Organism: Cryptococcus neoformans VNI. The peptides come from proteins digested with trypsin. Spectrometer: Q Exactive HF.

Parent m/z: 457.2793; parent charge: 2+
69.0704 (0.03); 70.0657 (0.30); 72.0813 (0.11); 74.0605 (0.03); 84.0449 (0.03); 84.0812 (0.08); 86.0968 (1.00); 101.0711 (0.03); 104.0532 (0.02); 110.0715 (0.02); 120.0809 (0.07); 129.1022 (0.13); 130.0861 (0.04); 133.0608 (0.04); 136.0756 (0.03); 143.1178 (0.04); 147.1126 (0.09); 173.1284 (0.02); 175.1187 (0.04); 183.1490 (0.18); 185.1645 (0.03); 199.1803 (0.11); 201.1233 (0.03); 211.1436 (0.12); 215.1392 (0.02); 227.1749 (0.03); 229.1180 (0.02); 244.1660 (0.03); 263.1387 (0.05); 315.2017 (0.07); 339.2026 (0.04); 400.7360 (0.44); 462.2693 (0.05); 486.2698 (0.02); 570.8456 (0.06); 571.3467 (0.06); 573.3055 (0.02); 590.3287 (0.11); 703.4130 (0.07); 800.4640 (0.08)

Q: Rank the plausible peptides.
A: IPIQFPAK - firm, 99%

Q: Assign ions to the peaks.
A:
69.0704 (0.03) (n/a); 70.0657 (0.30) (P immonium); 72.0813 (0.11) (n/a); 74.0605 (0.03) (n/a); 84.0449 (0.03) (Q-NH3 immonium); 84.0812 (0.08) (K-NH3 immonium); 86.0968 (1.00) (L/I immonium); 101.0711 (0.03) (Q immonium); 104.0532 (0.02) (n/a); 110.0715 (0.02) (n/a); 120.0809 (0.07) (F immonium); 129.1022 (0.13) (y1-H2O); 130.0861 (0.04) (y1-NH3); 133.0608 (0.04) (n/a); 136.0756 (0.03) (n/a); 143.1178 (0.04) (n/a); 147.1126 (0.09) (y1); 173.1284 (0.02) (n/a); 175.1187 (0.04) (n/a); 183.1490 (0.18) (a2); 185.1645 (0.03) (n/a); 199.1803 (0.11) (n/a); 201.1233 (0.03) (y2-NH3); 211.1436 (0.12) (b2); 215.1392 (0.02) (n/a); 227.1749 (0.03) (n/a); 229.1180 (0.02) (n/a); 244.1660 (0.03) (n/a); 263.1387 (0.05) (n/a); 315.2017 (0.07) (y3); 339.2026 (0.04) (PIQ internal); 400.7360 (0.44) (y7 2+); 462.2693 (0.05) (y4); 486.2698 (0.02) (PIQF internal); 570.8456 (0.06) (n/a); 571.3467 (0.06) (n/a); 573.3055 (0.02) (y5-NH3); 590.3287 (0.11) (y5); 703.4130 (0.07) (y6); 800.4640 (0.08) (y7)

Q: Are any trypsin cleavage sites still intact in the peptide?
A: Count: 0.

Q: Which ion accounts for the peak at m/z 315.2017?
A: m/z 315.2017 is y3: the last 3 residues (PAK), charge 1+.

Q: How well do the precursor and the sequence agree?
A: Using the theoretical m/z of 457.2789, one obtains an error of +0.8 ppm.

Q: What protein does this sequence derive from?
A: Peptidase S9 prolyl oligopeptidase catalytic domain-containing protein (CNAG_07337, J9VE99), residues 811 to 818.